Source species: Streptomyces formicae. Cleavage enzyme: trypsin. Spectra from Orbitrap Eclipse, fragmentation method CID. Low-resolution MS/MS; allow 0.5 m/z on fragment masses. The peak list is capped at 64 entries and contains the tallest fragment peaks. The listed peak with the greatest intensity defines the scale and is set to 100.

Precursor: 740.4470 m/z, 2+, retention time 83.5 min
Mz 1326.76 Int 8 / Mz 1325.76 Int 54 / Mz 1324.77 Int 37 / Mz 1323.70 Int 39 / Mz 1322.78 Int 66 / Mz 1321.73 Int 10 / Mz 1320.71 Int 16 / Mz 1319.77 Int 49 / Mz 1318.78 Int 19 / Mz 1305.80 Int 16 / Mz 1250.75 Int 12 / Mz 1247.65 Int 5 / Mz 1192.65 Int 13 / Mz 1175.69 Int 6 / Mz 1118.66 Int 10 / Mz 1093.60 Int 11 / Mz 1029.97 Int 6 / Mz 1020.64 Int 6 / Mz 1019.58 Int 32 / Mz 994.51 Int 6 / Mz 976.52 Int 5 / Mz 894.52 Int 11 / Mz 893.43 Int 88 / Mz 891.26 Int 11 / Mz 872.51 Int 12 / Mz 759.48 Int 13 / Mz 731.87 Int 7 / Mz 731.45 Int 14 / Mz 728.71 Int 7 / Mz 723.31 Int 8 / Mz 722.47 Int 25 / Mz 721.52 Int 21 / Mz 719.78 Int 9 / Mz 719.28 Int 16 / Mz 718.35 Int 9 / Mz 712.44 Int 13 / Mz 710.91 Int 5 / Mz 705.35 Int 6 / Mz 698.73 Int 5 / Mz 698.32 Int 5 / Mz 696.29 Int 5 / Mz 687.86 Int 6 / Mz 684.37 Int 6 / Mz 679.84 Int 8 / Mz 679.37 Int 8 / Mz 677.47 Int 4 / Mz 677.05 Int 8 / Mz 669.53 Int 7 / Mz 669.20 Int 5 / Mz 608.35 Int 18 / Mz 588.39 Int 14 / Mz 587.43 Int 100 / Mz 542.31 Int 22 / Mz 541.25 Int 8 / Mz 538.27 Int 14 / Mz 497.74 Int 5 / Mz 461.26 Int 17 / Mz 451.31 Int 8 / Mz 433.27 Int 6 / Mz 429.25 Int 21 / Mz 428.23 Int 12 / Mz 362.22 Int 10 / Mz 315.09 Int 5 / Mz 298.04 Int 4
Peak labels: 362.22 -> b1; 433.27 -> a2; 461.26 -> b2; 587.43 -> y5; 588.39 -> y5 M+1; 608.35 -> b3; 684.37 -> y6-H2O; 721.52 -> b4; 731.45 -> prec-H2O^2; 759.48 -> y7; 872.51 -> y8; 893.43 -> b6; 894.52 -> b6 M+1; 976.52 -> b7-H2O; 994.51 -> b7; 1019.58 -> y9; 1020.64 -> y9 M+1; 1093.60 -> b8; 1118.66 -> y10; 1175.69 -> b9-NH3; 1192.65 -> b9; 1305.80 -> b10
Match: [+304.2071]-GVFIGDTVVLR, 0.99
Elemental formula: C62[13C]7H115N15[15N]2O18 | Calculated monoisotopic mass: 1478.8782 Da | Error: +0.9 ppm | Bonds covered: 9 of 10 | Observed mass: 1478.879 Da